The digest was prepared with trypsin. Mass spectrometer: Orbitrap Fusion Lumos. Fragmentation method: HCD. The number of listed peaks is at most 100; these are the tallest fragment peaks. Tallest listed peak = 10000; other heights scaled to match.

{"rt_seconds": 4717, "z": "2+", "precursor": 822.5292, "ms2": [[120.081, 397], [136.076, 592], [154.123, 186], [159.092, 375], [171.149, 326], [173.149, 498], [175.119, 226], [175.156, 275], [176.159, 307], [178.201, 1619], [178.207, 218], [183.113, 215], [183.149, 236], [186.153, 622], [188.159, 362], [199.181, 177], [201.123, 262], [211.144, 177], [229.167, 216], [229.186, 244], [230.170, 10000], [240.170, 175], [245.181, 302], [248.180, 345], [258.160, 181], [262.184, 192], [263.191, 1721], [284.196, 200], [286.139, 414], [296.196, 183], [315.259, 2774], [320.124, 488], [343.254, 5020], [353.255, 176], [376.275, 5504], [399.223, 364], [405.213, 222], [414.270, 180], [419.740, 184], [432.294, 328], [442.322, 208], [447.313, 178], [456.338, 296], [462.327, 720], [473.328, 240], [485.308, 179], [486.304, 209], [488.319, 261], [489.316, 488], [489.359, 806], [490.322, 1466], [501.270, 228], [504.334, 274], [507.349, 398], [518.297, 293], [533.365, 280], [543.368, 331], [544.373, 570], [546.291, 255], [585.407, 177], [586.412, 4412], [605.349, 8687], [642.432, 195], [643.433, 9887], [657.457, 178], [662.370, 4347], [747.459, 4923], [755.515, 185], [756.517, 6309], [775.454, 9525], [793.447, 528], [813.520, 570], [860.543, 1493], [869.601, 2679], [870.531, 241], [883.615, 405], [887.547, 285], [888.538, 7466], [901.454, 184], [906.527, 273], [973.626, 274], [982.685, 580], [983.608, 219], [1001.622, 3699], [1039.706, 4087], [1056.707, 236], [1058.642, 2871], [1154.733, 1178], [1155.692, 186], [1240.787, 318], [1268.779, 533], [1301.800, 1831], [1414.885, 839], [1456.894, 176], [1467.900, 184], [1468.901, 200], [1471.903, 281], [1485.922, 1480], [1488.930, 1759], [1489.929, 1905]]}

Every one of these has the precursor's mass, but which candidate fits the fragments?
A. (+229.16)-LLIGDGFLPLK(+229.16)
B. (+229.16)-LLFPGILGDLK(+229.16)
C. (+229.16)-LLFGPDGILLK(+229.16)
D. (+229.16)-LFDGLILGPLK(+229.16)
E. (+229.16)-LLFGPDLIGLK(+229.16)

The answer is D.

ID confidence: 99%
Peak labels: 120.081 (imm(F)), 183.149 (int PL-CO), 211.144 (int PL), 230.170 (intact tag), 284.196 (int GLI), 286.139 (int DGL), 315.259 (a(1)), 320.124 (int FDG), 343.254 (b(1)), 376.275 (y(1)), 399.223 (int DGLI), 462.327 (a(2)), 489.359 (y(2)), 490.322 (b(2)), 586.412 (y(3)), 605.349 (b(3)), 643.433 (y(4)), 662.370 (b(4)), 747.459 (a(5)), 756.517 (y(5)), 775.454 (b(5)), 813.520 (precursor-H2O++), 860.543 (a(6)), 869.601 (y(6)), 870.531 (b(6)-H2O), 888.538 (b(6)), 973.626 (a(7)), 982.685 (y(7)), 983.608 (b(7)-H2O), 1001.622 (b(7)), 1039.706 (y(8)), 1058.642 (b(8)), 1154.733 (y(9)), 1155.692 (b(9)), 1240.787 (a(10)), 1268.779 (b(10)), 1301.800 (y(10))